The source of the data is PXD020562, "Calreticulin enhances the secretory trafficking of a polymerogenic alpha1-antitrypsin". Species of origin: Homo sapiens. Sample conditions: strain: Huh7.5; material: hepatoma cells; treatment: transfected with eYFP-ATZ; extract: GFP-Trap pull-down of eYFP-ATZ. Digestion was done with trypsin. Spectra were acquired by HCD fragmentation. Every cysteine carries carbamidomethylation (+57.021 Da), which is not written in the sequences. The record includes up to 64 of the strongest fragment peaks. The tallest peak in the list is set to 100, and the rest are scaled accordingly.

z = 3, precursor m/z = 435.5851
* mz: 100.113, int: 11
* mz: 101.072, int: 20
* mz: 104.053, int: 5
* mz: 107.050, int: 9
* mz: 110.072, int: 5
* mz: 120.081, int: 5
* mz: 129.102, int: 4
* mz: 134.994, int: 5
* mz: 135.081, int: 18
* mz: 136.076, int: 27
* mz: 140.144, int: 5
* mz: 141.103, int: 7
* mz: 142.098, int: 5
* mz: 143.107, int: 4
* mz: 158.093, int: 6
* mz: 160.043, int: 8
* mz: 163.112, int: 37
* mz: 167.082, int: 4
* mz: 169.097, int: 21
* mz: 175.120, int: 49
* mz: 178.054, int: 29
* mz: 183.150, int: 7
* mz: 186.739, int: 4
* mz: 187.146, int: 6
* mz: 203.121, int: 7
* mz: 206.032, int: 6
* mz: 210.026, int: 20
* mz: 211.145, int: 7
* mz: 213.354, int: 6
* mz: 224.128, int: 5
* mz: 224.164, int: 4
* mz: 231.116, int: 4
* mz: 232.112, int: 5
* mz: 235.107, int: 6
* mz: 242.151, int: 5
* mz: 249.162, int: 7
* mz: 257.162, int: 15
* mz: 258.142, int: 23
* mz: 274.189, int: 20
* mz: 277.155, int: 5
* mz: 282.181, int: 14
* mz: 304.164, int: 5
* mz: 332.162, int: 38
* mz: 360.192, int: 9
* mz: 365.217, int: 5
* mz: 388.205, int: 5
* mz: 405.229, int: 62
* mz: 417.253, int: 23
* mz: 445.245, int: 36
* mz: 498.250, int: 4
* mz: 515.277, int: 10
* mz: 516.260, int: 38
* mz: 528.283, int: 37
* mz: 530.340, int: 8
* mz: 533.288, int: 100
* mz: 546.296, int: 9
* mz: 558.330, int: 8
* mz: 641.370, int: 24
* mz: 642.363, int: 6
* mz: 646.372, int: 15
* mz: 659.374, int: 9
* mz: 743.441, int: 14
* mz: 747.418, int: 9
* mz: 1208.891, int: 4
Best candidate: LPAYLTIQMVR - 99%
Mods: none
Theoretical neutral mass: 1303.7322 Da
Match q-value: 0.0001
Order not shown by the fragments: L1-P2
Marked peaks: immonium Q (101.072); immonium M (104.053); immonium Y (136.076); int PA-CO (141.103); y1-NH3 (158.093); int PA (169.097); y1 (175.120); a2 (183.150); int MV-CO (203.121); b2 (211.145); int MV (231.116); int AY (235.107); int IQ (242.151); int YL-CO (249.162); y2-NH3 (257.162); y2 (274.189); int YL (277.155); b3 (282.181); int PAY (332.162); y3-NH3 (388.205); y3 (405.229); a4 (417.253); b4 (445.245); y4-H2O (515.277); y4-NH3 (516.260); y4 (533.288); int PAYLT (546.296); b5 (558.330); b6-H2O (641.370); y5 (646.372); b6 (659.374); y6 (747.418)